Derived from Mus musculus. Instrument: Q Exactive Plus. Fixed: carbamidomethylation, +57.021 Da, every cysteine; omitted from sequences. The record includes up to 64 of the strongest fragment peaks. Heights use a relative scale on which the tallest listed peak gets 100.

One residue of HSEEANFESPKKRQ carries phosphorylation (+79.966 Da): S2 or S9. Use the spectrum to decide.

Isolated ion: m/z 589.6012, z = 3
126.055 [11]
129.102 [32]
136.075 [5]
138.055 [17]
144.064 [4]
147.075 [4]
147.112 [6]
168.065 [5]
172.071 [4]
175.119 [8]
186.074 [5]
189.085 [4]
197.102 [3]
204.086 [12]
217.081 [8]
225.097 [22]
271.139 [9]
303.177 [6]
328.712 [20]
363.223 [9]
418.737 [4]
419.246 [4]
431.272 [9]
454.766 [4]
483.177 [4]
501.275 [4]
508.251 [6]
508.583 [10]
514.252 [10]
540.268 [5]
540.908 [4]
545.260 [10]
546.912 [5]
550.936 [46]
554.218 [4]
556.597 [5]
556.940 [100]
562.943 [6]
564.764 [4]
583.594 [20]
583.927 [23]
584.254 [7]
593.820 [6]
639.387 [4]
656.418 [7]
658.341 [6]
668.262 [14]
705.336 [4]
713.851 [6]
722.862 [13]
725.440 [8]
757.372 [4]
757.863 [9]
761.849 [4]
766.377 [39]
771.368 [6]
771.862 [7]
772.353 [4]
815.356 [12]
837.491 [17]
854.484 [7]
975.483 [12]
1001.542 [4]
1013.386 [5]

The modification lies on S9, hence HSEEANFES(+79.97)PKKRQ. The evidence from b2 at 225.097, b5 at 554.218 and b6 at 668.262 fits S9 and not S2.

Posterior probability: 99%
Ion assignments: [(147.075, "y1"), (189.085, "internal SE-CO"), (197.102, "a2"), (217.081, "internal SE"), (225.097, "b2"), (303.177, "y2"), (328.712, "y5(2+)"), (363.223, "y6-H3PO4(2+)"), (431.272, "y3"), (483.177, "b4"), (501.275, "y8-H3PO4(2+)"), (554.218, "b5"), (556.940, "precursor-H3PO4(3+)"), (583.594, "precursor-H2O(3+)"), (583.927, "precursor-NH3(3+)"), (584.254, "precursor-NH3(3+)+i"), (593.820, "y10-H3PO4(2+)"), (639.387, "y5-NH3"), (656.418, "y5"), (658.341, "y11-H3PO4(2+)"), (668.262, "b6"), (722.862, "y12-H3PO4(2+)"), (725.440, "y6-H3PO4"), (766.377, "y13-H3PO4(2+)"), (854.484, "y7-H3PO4"), (1001.542, "y8-H3PO4"), (1013.386, "b9-H3PO4")]